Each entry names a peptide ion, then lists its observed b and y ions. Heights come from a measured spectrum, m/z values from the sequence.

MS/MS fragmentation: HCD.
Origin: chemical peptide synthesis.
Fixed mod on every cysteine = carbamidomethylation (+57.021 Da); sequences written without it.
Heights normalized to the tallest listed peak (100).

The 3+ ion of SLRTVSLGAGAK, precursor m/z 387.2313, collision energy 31
147.113	48.0 y1+
173.608	1.0 y4++
201.123	12.0 b2+
202.119	1.0 y5++
218.150	14.0 y2+
229.640	2.0 b4++
258.661	3.0 y6++
275.171	35.0 y3+
322.690	2.0 b6++
346.208	18.0 y4+
357.224	8.0 b3+
379.232	2.0 b7++
403.230	100.0 y5+
458.272	12.0 b4+
480.285	7.0 y10++
516.314	22.0 y6+
557.341	18.0 b5+
603.346	23.0 y7+
644.373	46.0 b6+
702.414	2.0 y8+
757.457	1.0 b7+
803.462	1.0 y9+
814.478	3.0 b8+

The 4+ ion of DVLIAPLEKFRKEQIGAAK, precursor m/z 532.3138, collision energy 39
147.113	25.7 y1+
215.103	68.6 b2+
218.150	20.0 y2+
289.187	8.6 y3+
328.187	14.3 b3+
346.208	25.7 y4+
459.293	8.6 y5+
506.631	5.7 y13+++
538.982	100.0 y14+++
556.654	2.9 b14+++
562.661	28.6 y15+++
574.333	11.4 y10++
587.351	5.7 y6+
638.380	22.9 y11++
702.902	45.7 y12++
759.444	45.7 y13++
770.448	8.6 b13++
807.970	88.6 y14++
834.478	5.7 b14++
843.489	60.0 y15++
844.489	22.9 y8+
900.031	8.6 y16++

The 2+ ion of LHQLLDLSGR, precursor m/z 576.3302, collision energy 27
175.119	2.0 y1+
232.140	2.0 y2+
251.150	91.0 b2+
319.172	3.0 y3+
379.209	29.0 b3+
432.257	14.0 y4+
492.293	10.0 b4+
519.788	68.0 y9++
547.283	14.0 y5+
605.377	5.0 b5+
660.367	21.0 y6+
720.404	5.0 b6+
773.452	37.0 y7+
833.488	1.0 b7+
901.510	100.0 y8+

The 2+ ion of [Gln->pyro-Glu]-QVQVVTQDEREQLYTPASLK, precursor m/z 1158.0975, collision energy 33
147.113	21.0 y1+
211.108	5.0 b2+
260.197	15.0 y2+
339.166	100.0 b3+
347.229	30.0 y3+
418.266	6.0 y4+
438.235	55.0 b4+
515.319	99.0 y5+
537.303	16.0 b5+
616.366	26.0 y6+
638.351	8.0 b6+
648.315	2.0 b11++
712.344	3.0 b12++
717.883	9.0 y12++
768.886	7.0 b13++
775.396	3.0 y13++
779.430	10.0 y7+
889.950	5.0 y15++
939.484	7.0 y16++
1149.615	27.0 y10+
1166.580	4.0 b10+
1295.623	4.0 b11+
1305.716	3.0 y11+
1423.681	11.0 b12+
1434.759	8.0 y12+
1536.765	13.0 b13+
1549.786	4.0 y13+
1699.829	14.0 b14+
1778.892	10.0 y15+
1800.876	18.0 b15+
1877.960	4.0 y16+
1968.966	4.0 b17+

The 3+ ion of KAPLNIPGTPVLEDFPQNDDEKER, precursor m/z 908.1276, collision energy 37
175.119	21.0 y1+
200.139	11.0 b2+
297.192	1.0 b3+
304.162	7.0 y2+
338.667	2.0 y5++
410.276	19.0 b4+
432.257	15.0 y3+
446.766	2.0 b9++
495.293	3.0 b10++
517.231	3.0 y8++
524.319	4.0 b5+
544.827	2.0 b11++
561.299	35.0 y4+
565.757	40.0 y9++
637.403	28.0 b6+
639.291	7.0 y10++
676.326	31.0 y5+
734.456	2.0 b7+
791.353	13.0 y6+
892.525	29.0 b9+
905.396	29.0 y7+
915.929	6.0 y15++
1033.454	19.0 y8+
1043.490	3.0 y18++
1088.646	16.0 b11+
1130.507	100.0 y9+
1201.730	2.0 b12+
1277.576	25.0 y10+
1392.603	13.0 y11+
1445.800	2.0 b14+
1521.645	9.0 y12+
1634.729	8.0 y13+
1830.850	2.0 y15+

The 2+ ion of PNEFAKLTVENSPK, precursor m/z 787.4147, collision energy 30
147.113	33.3 y1+
212.103	44.4 b2+
244.166	88.9 y2+
331.198	22.2 y3+
341.146	100.0 b3+
445.241	33.3 y4+
488.214	44.4 b4+
559.251	33.3 b5+
574.283	33.3 y5+
673.352	33.3 y6+
681.867	22.2 y12++
687.346	33.3 b6+
738.888	100.0 y13++
774.399	88.9 y7+
800.430	44.4 b7+
887.483	100.0 y8+
1015.578	66.7 y9+
1086.615	66.7 y10+
1233.684	44.4 y11+
1330.664	22.2 b12+
1362.726	22.2 y12+

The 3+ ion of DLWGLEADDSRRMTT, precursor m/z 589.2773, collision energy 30
120.066	3.0 y1+
229.118	7.0 b2+
376.198	10.0 y6++
415.198	2.0 b3+
433.711	7.0 y7++
472.219	3.0 b4+
491.225	2.0 y8++
526.743	9.0 y9++
591.264	14.0 y10++
647.806	15.0 y11++
676.317	100.0 y12++
751.388	2.0 y6+
769.357	75.0 y13++

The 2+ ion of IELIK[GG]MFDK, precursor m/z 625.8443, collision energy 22
147.113	10.0 y1+
243.134	82.0 b2+
262.140	14.0 y2+
356.218	45.0 b3+
409.208	10.0 y3+
448.239	2.0 y6++
469.302	15.0 b4+
504.781	46.0 y7++
540.249	23.0 y4+
569.302	19.0 y8++
711.440	12.0 b5+
782.387	61.0 y5+
842.480	8.0 b6+
895.471	42.0 y6+
989.549	9.0 b7+
1008.555	100.0 y7+
1104.576	11.0 b8+
1137.597	18.0 y8+

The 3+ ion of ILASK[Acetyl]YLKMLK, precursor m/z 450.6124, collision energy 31
147.113	36.0 y1+
227.175	23.0 b2+
260.197	19.0 y2+
391.237	21.0 y3+
398.243	2.0 y6++
483.296	31.0 y7++
519.332	24.0 y4+
526.812	73.0 y8++
562.331	100.0 y9++
618.873	40.0 y10++
632.416	27.0 y5+
718.413	3.0 b6+
795.480	60.0 y6+
965.585	18.0 y7+
1052.617	21.0 y8+
1090.633	5.0 b9+
1123.654	5.0 y9+